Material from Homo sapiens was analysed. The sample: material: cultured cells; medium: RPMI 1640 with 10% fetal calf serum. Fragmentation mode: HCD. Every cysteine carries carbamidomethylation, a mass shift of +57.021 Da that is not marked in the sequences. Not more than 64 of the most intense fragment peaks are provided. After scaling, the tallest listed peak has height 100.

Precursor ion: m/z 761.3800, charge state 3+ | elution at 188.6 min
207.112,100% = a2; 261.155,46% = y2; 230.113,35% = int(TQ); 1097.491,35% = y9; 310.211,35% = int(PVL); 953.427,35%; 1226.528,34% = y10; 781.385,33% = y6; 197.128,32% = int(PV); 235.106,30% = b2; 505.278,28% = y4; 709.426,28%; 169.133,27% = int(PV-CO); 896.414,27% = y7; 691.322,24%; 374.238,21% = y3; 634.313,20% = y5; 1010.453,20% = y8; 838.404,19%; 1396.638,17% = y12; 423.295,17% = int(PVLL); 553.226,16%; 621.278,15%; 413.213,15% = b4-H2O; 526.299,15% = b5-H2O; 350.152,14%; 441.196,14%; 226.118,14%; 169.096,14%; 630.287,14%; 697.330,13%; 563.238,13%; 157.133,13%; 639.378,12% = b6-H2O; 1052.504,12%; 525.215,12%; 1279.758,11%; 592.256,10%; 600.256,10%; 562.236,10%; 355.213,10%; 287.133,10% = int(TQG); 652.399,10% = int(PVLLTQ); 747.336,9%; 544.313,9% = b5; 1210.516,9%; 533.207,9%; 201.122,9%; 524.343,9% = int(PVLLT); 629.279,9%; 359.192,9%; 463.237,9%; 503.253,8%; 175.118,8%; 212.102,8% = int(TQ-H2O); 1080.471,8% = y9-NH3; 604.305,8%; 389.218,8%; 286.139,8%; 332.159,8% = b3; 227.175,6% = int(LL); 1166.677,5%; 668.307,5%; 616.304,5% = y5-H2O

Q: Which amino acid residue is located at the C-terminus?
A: It is lysine (K).

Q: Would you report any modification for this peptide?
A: No modification to report.

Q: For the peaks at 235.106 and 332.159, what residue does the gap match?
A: It works out to 97.053, which fits proline (P) (residue mass 97.053).

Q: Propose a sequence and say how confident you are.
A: SFPVLLTQGLESNDFEMLNK
Confidence: very high, 99%
Next best: -

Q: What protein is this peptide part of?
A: WD repeat-containing protein 43 (WDR43, Q15061), residues 461 to 480.

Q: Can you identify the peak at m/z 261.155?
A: m/z 261.155 corresponds to y2, i.e. the last 2 residues (NK), charge 1+.